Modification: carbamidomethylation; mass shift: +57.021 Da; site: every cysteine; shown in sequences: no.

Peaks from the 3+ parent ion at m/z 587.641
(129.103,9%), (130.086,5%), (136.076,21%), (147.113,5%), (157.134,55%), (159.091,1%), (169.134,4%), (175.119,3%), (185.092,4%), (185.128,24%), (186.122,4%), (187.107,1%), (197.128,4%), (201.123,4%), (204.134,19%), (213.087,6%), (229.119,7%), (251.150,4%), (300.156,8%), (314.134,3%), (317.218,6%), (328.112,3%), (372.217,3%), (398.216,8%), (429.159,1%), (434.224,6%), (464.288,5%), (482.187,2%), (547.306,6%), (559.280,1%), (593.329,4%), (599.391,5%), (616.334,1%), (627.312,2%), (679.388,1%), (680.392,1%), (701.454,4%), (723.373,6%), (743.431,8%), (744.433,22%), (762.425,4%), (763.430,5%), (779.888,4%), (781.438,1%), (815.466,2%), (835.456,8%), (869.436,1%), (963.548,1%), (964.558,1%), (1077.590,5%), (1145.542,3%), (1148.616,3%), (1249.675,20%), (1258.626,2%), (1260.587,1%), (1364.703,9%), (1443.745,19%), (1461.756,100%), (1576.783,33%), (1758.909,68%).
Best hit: ALDPDTANKIEEFIGK, 99%
Explained intensity: 65%; Cleavages seen: 12 of 15; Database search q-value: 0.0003; From protein: Zinc finger ZPR1-type domain-containing protein (NEMVEDRAFT_v1g186301, A7S6J5); Residues: 143-158; Organism: Nematostella vectensis; Neutral mass: 1759.901 Da; Residues whose order the peaks leave open: A1-L2, T6-A7, I10-E11
Fragment annotation: y_13+ (1461.756), a_2+ (157.134), y_14+ (1576.783), b_2+ (185.128), y_11+ (1249.675), y_13-H2O+ (1443.745), y_2+ (204.134), y_12+ (1364.703), y_1-H2O+ (129.103), b_3+ (300.156), y_7+ (835.456), internal LD (229.119), internal DP (213.087), y_3+ (317.218), y_9+ (1077.590), y_1+ (147.113), y_1-NH3+ (130.086), y_4+ (464.288), y_5+ (593.329), y_2-H2O+ (186.122), internal LD-CO (201.123), internal DP-CO (185.092), y_14-H2O++ (779.888), internal PDT (314.134), internal DPD (328.112), internal PDTANK (627.312), y_11-H2O++ (616.334), y_8+ isotope (964.558), y_2-NH3+ (187.107), y_8+ (963.548), internal DPDT (429.159)

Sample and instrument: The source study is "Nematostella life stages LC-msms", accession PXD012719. Derived from Nematostella vectensis. Proteins were digested with trypsin. Instrument of acquisition: Q Exactive. Fragment m/z values are singly charged equivalents where a charge could be assigned, and as recorded otherwise.